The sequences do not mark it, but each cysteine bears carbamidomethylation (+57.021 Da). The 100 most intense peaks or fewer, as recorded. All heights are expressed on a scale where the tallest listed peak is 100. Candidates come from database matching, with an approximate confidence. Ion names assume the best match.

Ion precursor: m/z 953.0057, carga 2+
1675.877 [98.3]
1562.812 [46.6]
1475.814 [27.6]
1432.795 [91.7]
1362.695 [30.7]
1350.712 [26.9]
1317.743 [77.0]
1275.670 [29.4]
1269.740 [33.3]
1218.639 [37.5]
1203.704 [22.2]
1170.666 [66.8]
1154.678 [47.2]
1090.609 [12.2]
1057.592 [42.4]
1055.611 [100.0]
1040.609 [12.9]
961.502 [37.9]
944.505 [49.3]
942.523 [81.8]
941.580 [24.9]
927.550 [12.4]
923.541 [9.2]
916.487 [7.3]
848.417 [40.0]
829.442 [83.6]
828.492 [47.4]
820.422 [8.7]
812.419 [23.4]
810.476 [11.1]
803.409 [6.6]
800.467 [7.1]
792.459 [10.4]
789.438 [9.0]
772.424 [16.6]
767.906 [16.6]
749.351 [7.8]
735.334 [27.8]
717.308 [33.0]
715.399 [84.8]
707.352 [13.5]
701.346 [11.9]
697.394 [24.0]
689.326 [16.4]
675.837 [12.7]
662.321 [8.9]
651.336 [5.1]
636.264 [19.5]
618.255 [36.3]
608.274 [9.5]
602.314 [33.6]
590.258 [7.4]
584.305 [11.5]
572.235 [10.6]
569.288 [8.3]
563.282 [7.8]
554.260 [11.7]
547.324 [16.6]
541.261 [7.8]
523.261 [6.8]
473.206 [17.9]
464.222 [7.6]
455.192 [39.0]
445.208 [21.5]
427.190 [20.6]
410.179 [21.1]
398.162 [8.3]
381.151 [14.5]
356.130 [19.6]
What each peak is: {"944.505": "y9", "1057.592": "y10", "1170.666": "y11", "1269.740": "y12", "1432.795": "y13", "473.206": "b6", "636.264": "b7", "735.334": "b8", "848.417": "b9", "961.502": "b10", "1218.639": "b12", "1275.670": "b13", "1362.695": "b14", "1562.812": "b16", "1675.877": "b17", "455.192": "b6-H2O", "618.255": "b7-H2O", "829.442": "b17-H2O^2+", "445.208": "a6", "820.422": "a9"}
Peptide candidates:
  GDGGSVYVLIKEGSSLLNP (99%)
PTMs: none; Molecular formula: C84H137N21O29; Theoretical neutral mass: 1903.9891 Da; Intensity explained: 45%; Bonds covered: 10 of 18; Precursor neutral mass: 1903.997 Da; Stretches of unproven order: G1-V6, K11-E12, S15-L16, N18-P19

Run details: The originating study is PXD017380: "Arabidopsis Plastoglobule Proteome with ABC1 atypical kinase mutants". The biological material was derived from Arabidopsis thaliana. Experimental condition: strain: Col-0; time: 2.5 weeks growth; medium: soil, 16 hour photoperiod. Proteins were cut into peptides with trypsin. Measured on Q Exactive.